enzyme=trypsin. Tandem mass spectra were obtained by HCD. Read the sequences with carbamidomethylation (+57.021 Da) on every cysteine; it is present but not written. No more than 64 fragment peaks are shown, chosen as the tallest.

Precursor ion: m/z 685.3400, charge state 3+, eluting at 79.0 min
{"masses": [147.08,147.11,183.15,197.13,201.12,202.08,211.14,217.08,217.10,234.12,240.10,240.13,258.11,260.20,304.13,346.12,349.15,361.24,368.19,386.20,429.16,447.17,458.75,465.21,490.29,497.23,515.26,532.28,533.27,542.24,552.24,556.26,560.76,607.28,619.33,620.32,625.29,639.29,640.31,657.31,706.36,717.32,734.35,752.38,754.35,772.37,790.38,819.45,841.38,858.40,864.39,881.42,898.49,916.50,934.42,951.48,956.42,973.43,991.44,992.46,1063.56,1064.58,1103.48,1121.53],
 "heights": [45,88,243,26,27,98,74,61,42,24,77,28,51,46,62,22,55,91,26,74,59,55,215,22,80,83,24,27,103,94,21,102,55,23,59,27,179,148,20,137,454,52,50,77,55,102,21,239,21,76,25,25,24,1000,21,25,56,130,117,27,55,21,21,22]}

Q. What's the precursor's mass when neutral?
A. Taking the proton mass 1.00728 off the m/z and then multiplying by 3 gives 2052.998 Da.

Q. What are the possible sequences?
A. EQKEGAFSNFPISEETIK (very strong, 99%)

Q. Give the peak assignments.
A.
147.11 → y1
260.20 → y2
361.24 → y3
490.29 → y4
619.33 → y5
706.36 → y6
819.45 → y7
916.50 → y8
458.75 → y8++
1063.56 → y9
532.28 → y9++
258.11 → b2
386.20 → b3
790.38 → b7
991.44 → b9
898.49 → y8-H2O
240.10 → b2-H2O
368.19 → b3-H2O
497.23 → b4-H2O
625.29 → b6-H2O
772.37 → b7-H2O
973.43 → b9-H2O
560.76 → b10-H2O++
183.15 → int. PI-CO
201.12 → int. IS
202.08 → int. SN
211.14 → int. PI
217.08 → int. SE
346.12 → int. SEE
349.15 → int. FSN
447.17 → int. SEET
556.26 → int. PISEE
657.31 → int. PISEET

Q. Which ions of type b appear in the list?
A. b2, b3, b7 and b9.

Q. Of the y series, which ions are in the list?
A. y1, y2, y3, y4, y5, y6, y7, y8 and y9.

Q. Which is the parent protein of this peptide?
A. ATP-dependent RNA helicase DDX50 (DDX50, Q9BQ39), residues 133 to 150 (shared; other genes: 1).

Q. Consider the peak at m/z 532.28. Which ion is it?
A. At m/z 532.28: y9++, corresponding to the last 9 residues (FPISEETIK), charge 2+.